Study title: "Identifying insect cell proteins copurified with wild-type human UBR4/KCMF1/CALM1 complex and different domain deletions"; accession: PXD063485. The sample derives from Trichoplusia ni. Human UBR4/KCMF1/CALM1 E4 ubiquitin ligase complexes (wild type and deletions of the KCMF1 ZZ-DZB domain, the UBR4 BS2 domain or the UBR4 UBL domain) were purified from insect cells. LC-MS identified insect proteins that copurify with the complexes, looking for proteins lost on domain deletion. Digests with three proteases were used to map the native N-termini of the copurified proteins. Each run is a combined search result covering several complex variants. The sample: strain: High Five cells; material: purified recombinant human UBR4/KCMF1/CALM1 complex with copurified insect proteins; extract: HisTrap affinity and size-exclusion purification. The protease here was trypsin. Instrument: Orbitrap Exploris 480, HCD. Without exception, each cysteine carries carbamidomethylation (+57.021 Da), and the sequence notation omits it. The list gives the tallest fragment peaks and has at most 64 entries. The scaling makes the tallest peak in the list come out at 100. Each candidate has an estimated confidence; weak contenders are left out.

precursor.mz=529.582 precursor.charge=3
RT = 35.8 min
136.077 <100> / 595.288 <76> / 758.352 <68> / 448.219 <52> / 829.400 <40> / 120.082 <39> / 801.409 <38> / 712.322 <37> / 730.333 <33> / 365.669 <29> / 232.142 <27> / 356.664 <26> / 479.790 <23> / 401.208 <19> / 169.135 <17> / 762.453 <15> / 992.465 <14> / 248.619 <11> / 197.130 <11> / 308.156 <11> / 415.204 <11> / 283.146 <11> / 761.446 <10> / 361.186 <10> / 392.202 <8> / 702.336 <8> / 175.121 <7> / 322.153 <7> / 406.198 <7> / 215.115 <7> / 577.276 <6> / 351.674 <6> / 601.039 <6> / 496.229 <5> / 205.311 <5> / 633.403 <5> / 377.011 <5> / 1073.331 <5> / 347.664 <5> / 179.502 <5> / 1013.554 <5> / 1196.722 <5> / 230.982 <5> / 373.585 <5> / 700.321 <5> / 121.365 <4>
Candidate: SHRDFSVYFSEGR
Match confidence: 0.99
Not ruled out: n/a
Modifications: none; Calculated mass: 1585.7274 Da; Matched intensity: 77%; Bonds covered: 9 of 12; Neutral mass: 1585.724 Da
Matched peaks:
136.077 <100> immonium Y / 595.288 <76> y5 / 758.352 <68> y6 / 448.219 <52> y4 / 829.400 <40> b7 / 120.082 <39> immonium F / 801.409 <38> a7 / 712.322 <37> b6-18 / 730.333 <33> b6 / 365.669 <29> b6^2 / 232.142 <27> y2 / 356.664 <26> b6-18^2 / 479.790 <23> n/a / 401.208 <19> n/a / 169.135 <17> n/a / 762.453 <15> n/a / 992.465 <14> b8 / 248.619 <11> b4^2 / 197.130 <11> n/a / 308.156 <11> n/a / 415.204 <11> b7^2 / 283.146 <11> n/a / 761.446 <10> n/a / 361.186 <10> y3 / 392.202 <8> n/a / 702.336 <8> a6 / 175.121 <7> y1 / 322.153 <7> b5^2 / 406.198 <7> b7-18^2 / 215.115 <7> y2-17 / 577.276 <6> y5-18 / 351.674 <6> n/a / 601.039 <6> n/a / 496.229 <5> b4 / 205.311 <5> n/a / 633.403 <5> n/a / 377.011 <5> n/a / 1073.331 <5> n/a / 347.664 <5> n/a / 179.502 <5> n/a / 1013.554 <5> n/a / 1196.722 <5> n/a / 230.982 <5> n/a / 373.585 <5> n/a / 700.321 <5> n/a / 121.365 <4> n/a